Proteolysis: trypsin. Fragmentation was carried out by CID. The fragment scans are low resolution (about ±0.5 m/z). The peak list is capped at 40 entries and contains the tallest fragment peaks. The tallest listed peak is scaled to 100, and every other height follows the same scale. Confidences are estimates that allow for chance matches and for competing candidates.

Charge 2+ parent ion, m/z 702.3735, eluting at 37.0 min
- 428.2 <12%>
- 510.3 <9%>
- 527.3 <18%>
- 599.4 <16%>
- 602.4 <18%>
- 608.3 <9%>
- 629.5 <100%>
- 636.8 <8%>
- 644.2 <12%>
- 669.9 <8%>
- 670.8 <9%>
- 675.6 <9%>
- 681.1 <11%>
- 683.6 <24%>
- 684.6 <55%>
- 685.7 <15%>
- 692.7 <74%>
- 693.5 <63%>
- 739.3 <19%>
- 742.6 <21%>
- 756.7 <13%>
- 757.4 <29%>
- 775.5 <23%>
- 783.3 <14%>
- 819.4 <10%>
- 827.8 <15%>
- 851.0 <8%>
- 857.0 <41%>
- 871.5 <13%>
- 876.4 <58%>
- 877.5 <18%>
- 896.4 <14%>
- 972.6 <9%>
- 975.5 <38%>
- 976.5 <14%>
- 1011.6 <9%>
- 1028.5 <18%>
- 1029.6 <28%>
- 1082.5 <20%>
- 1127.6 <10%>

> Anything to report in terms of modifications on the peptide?
No, there is none to report.

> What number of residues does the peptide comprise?
14 residues long.

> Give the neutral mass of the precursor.
Neutral mass: 1402.732 Da; formula: (m/z − 1.00728) × 2.

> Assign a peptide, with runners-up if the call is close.
TSSVGTEIPGVQTK, 0.99

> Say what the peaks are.
629.5: y6
757.4: b8-H2O
1029.6: y10
775.5: b8
742.6: y7
1028.5: b11
871.5: y8
644.2: b7-H2O
608.3: y12++
972.6: y9